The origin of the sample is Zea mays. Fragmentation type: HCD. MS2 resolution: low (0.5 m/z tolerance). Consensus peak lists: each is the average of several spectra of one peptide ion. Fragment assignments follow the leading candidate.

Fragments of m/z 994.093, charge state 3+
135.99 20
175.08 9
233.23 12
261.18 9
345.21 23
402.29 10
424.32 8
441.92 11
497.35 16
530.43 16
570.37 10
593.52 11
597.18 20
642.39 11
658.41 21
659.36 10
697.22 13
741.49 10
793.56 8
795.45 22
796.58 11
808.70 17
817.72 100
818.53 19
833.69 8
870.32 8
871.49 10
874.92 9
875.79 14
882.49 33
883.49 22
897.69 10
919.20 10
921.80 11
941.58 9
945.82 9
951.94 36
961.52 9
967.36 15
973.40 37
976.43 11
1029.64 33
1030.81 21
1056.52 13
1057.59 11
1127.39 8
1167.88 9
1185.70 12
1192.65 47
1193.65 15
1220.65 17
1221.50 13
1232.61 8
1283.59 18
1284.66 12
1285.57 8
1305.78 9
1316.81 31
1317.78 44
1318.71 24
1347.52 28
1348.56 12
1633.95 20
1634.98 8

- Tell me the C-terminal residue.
  That is arginine (R).

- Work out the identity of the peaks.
  * 175.08 = y1
* 233.23 = a2
* 261.18 = b2
* 402.29 = y3
* 441.92 = y7 2+
* 530.43 = y4
* 658.41 = y5
* 659.36 = y5 M+1
* 795.45 = y6
* 796.58 = y6 M+1
* 817.72 = y14 2+
* 874.92 = y15 2+
* 882.49 = y7
* 883.49 = y7 M+1
* 976.43 = b17 2+
* 1029.64 = y8
* 1030.81 = y8 M+1
* 1192.65 = y9
* 1193.65 = y9 M+1
* 1232.61 = b10
* 1305.78 = y10
* 1316.81 = y22 2+
* 1347.52 = b11
* 1348.56 = b11 M+1
* 1633.95 = y14
* 1634.98 = y14 M+1

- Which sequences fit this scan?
  1) YPSSM[Oxidation]M[Oxidation]NNM[Oxidation]QDPGSSLYFSHQQNLR, probability 0.99

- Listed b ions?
  b2, b10, b11 and b17.

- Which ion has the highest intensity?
  m/z 817.72 is labelled y14 2+, which refers to the last 14 residues (PGSSLYFSHQQNLR), charge 2+.

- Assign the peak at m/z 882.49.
  The peak at m/z 882.49 comes from y7, that is, the last 7 residues (SHQQNLR), charge 1+.

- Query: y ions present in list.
  y1, y3, y4, y5, y6, y7, y8, y9, y10, y14, y15 and y22.